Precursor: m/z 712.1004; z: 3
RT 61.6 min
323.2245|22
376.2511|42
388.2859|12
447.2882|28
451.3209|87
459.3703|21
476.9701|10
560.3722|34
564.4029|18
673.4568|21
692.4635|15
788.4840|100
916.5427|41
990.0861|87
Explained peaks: {"451.3209": "y1 +K(tmtpro)", "564.4029": "y2 +L", "692.4635": "y3 +Q", "376.2511": "b1 +(tmtpro)-A", "447.2882": "b2 +A", "560.3722": "b3 +L", "673.4568": "b4 +L", "788.4840": "b5 +D", "916.5427": "b6 +Q"}
Best match: (tmtpro)-AALLDQIREGAQLK(tmtpro), 0.99
Mods: a TMTpro tag on the N-terminus and a TMTpro tag on K14
Formula: C82[13C]14H166N22[15N]4O27
Calculated mass: 2133.2767 Da
Error: +1.3 ppm
Matched intensity: 72%
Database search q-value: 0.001

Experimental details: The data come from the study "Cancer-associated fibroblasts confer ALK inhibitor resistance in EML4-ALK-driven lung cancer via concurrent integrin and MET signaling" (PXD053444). This one is from Homo sapiens. Experimental condition: run type: fraction series; extract: whole proteome (no phospho-enrichment); tmt channels: vehicle (DMSO) or ALK inhibitor (AL1), monoculture or coculture with fibroblasts, 4 replicates each; fraction: 23. For digestion, trypsin was used. Mass spectrometer used: Q Exactive.